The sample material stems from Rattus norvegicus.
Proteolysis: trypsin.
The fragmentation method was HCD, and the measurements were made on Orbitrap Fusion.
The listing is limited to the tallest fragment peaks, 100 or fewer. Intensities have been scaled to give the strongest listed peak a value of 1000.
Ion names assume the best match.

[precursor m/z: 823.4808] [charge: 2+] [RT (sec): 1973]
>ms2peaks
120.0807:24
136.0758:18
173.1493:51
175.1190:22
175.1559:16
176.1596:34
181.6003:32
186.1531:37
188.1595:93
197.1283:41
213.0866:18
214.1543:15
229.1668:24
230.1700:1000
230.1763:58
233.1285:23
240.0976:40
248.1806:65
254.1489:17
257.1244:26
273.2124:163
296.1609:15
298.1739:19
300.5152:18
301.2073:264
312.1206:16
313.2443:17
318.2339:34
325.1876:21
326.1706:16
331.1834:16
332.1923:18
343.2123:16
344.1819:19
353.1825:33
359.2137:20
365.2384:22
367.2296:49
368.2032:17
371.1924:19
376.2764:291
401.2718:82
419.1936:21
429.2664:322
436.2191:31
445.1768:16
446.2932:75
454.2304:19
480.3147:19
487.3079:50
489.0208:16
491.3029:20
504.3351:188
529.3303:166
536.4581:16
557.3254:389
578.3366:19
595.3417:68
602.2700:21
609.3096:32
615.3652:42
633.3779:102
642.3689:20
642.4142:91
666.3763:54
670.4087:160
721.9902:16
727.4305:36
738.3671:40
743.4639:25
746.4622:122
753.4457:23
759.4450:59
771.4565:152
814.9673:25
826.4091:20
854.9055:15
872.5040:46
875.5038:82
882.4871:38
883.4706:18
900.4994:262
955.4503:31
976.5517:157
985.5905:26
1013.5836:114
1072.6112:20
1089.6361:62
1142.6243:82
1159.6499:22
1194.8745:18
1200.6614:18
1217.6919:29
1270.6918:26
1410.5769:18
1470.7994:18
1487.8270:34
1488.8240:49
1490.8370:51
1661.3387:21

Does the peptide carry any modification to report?
Yes, the peptide is modified: a TMT 6/10/11-plex tag on the N-terminus and a TMT 6/10/11-plex tag on K10.

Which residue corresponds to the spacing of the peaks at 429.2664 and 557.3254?
The residue matching the gap of 128.0590 is glutamine (Q), residue mass 128.0586.

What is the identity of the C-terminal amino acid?
Lysine, symbol K.

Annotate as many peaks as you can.
cleaved tag 230.1700 | int. QQ 257.1244 | a1 273.2124 | b1 301.2073 | int. LTE-18 326.1706 | int. LTE 344.1819 | int. LEQ-18 353.1825 | int. LEQ 371.1924 | y1 376.2764 | a2 401.2718 | b2 429.2664 | y2-17 487.3079 | y2 504.3351 | a3 529.3303 | b3 557.3254 | y3-18 615.3652 | y3 633.3779 | a4 642.4142 | b4 670.4087 | a5 743.4639 | y4 746.4622 | b5-18 753.4457 | b5 771.4565 | precursor-17^2+ 814.9673 | a6 872.5040 | y5 875.5038 | b6-18 882.4871 | b6-17 883.4706 | b6 900.4994 | y6 976.5517 | a7 985.5905 | b7 1013.5836 | y7-17 1072.6112 | y7 1089.6361 | b8 1142.6243 | y8-17 1200.6614 | y8 1217.6919 | b9 1270.6918

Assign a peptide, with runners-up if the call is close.
[TMT6plex]-AQQLTELEQK[TMT6plex]
Estimated confidence: high, 99%

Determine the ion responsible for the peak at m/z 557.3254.
You are looking at b3 at m/z 557.3254, which corresponds to the first 3 residues (AQQ), charge 1+.

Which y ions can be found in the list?
y1, y2, y3, y4, y5, y6, y7 and y8.

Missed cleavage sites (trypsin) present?
Missed cleavages: none.